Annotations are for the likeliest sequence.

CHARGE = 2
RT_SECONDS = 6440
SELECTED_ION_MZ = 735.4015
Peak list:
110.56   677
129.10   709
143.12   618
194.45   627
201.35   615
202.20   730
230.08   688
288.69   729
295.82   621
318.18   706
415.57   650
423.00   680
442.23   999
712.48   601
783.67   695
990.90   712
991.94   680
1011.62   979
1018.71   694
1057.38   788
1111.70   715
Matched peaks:
y3+	318.18
y10+	1011.62
b2+	230.08
y1-H2O+	129.10
Leading candidate: DNQTPTLLGIVNGK
Chance of being right: 60%
Also possible: something unlisted, 40%
Precursor neutral mass: 1468.788 Da

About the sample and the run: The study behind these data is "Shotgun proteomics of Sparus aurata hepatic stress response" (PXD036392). The biological material was derived from Sparus aurata. The sample: material: liver; trial: hypoxia; time: 48 h. Proteins were cut into peptides with trypsin. Acquired on Q Exactive.